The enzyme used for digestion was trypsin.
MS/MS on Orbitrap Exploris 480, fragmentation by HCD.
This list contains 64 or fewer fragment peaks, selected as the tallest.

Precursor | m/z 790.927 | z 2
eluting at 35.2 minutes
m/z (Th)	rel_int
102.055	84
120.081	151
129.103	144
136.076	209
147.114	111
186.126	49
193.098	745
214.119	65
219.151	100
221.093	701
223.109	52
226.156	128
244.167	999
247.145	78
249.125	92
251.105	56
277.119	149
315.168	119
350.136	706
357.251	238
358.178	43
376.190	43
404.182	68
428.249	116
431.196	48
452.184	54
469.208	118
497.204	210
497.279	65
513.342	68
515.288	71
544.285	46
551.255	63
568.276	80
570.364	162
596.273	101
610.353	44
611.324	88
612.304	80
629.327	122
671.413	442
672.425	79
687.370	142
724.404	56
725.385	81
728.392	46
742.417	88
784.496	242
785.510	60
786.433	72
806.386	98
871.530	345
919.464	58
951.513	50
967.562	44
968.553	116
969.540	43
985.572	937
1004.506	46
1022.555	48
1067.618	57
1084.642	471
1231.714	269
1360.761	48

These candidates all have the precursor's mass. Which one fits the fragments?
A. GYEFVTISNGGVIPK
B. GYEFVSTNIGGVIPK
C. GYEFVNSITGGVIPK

Answer: C
The number of matched b and y ions is 13 for A, 13 for B and 16 for C.

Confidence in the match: 0.99
Peaks accounted for: y1 = 147.114 | y2 = 244.167 | y3 = 357.251 | y5 = 513.342 | y6 = 570.364 | y7 = 671.413 | y8 = 784.496 | y9 = 871.530 | y10 = 985.572 | y11 = 1084.642 | y12 = 1231.714 | y13 = 1360.761 | b2 = 221.093 | b3 = 350.136 | b4 = 497.204 | b5 = 596.273 | y1-H2O = 129.103 | y2-H2O = 226.156 | y10-H2O = 967.562 | y10-NH3 = 968.553 | y11-NH3 = 1067.618 | a2 = 193.098 | a4 = 469.208 | a5 = 568.276 | internal VN-CO = 186.126 | internal VN = 214.119 | internal FV-CO = 219.151 | internal FV = 247.145 | internal EF-CO = 249.125 | internal EF = 277.119 | internal NSI = 315.168 | internal EFV-H2O = 358.178 | internal EFV = 376.190 | imm. E = 102.055 | imm. F = 120.081 | imm. Y = 136.076